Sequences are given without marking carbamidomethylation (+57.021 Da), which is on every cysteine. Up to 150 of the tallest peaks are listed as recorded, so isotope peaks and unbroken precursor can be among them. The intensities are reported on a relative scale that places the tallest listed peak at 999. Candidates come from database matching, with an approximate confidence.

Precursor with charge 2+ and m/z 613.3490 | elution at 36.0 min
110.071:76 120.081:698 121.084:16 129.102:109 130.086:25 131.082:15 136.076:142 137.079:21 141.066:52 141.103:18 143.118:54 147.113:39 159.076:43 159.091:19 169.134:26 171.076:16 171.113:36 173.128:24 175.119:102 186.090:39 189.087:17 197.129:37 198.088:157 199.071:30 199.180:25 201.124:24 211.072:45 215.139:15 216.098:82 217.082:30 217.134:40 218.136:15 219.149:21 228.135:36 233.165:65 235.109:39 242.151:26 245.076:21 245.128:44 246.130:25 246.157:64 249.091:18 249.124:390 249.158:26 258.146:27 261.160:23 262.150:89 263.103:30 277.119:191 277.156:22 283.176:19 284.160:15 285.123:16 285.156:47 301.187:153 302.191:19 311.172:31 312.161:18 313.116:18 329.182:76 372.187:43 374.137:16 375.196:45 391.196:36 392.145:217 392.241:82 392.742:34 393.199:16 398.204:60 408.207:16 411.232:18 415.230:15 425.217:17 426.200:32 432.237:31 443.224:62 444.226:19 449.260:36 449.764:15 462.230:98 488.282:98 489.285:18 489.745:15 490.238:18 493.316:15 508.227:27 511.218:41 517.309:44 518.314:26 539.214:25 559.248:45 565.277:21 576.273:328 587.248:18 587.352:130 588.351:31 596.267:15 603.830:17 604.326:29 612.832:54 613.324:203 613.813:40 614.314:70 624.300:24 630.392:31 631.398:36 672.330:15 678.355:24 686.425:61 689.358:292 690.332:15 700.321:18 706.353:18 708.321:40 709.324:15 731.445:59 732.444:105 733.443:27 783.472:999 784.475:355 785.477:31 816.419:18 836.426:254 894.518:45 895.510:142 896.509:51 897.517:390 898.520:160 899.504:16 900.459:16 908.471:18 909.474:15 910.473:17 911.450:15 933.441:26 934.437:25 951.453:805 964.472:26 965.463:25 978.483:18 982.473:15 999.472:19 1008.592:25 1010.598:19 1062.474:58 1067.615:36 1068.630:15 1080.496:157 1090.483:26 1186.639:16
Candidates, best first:
- ASGLNPVVLEAR (99%)
Chemical formula: C53H92N16O17
Mass error: +0.7 ppm
Cleavages seen: 10 of 11
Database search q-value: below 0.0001
Precursor neutral mass: 1224.683 Da
Interpreted peaks: y1 +R 175.119, y2 +A 246.157, y3 +E 375.196, y4 +L 488.282, y5 +V 587.352, y6 +V 686.425, y7 +P 783.472, y7++ 392.241, y8 +N 897.517, y8++ 449.260, y9 +L 1010.598, y10 +G 1067.615, b2 +AS 159.076, b3 +G 216.098, b4 +L 329.182, b5 +N 443.224, b2-H2O 141.066, b3-H2O 198.088, b4-H2O 311.172, b5-H2O 425.217, b5-NH3 426.200, a2 131.082, a4 301.187, a5 415.230, internal-SGL 258.146, internal-GLN 285.156, internal-SGLN 372.187, a4 M+1 302.191, y7++ M+1 392.742, b5 M+1 444.226, y8++ M+1 449.764, y4 M+1 489.285, y5 M+1 588.351, y7 M+1 784.475, y7 M+2 785.477, y8 M+1 898.520
Apparently also in the isolation window: FEDFLNAESR/2 at m/z 614.28, with y2 262.150, b2 277.119, y3 391.196, b3 392.145, y4 462.230, b4 539.214, y5 576.273, y6 689.358, y7 836.426, y8 951.453, y9 1080.496

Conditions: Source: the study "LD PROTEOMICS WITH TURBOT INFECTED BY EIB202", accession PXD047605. The biological material was derived from Scophthalmus maximus. The sample: material: liver lipid droplets; time: 48 hours post-injection; treatment: PBS injection (control). The enzyme used for digestion was trypsin. Instrument = Q Exactive HF; fragmentation = HCD.